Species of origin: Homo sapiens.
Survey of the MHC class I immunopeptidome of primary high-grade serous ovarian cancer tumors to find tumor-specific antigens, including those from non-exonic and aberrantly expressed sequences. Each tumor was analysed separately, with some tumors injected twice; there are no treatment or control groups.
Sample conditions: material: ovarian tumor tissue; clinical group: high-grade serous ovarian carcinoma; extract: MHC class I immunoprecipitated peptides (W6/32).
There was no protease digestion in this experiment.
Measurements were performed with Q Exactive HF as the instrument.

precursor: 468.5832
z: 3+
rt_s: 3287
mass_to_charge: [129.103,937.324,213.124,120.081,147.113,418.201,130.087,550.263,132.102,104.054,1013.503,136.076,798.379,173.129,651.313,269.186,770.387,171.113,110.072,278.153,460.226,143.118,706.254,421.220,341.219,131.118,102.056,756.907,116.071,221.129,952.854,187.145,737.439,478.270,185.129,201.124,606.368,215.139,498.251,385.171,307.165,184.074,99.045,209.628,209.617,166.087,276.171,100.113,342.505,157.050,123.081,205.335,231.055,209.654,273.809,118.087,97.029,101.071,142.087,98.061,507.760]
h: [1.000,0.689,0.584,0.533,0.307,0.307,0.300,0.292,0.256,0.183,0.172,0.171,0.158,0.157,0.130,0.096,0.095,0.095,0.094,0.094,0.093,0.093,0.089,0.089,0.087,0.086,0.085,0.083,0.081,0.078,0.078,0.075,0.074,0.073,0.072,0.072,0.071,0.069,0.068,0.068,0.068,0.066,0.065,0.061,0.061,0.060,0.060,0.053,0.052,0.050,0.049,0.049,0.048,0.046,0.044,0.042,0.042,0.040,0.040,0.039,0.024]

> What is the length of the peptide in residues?
11 amino acid residues.

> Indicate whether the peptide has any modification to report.
No, none to report.

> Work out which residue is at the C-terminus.
K, lysine.

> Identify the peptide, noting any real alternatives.
1. RTYETFKSIMK [high, 99%]

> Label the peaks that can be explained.
147.11 [y1] | 278.15 [y2] | 478.27 [y4] | 606.37 [y5] | 421.22 [b3] | 550.26 [b4] | 651.31 [b5] | 798.38 [b6] | 1013.50 [b8] | 129.10 [y1-H2O] | 130.09 [y1-NH3] | 498.25 [b8-H2O++] | 770.39 [a6] | 102.06 [imm(E)] | 104.05 [imm(M)] | 120.08 [imm(F)] | 136.08 [imm(Y)]

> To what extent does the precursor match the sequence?
Expected m/z 468.5832; deviation -0.1 ppm.

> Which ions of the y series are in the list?
y1, y2, y4 and y5.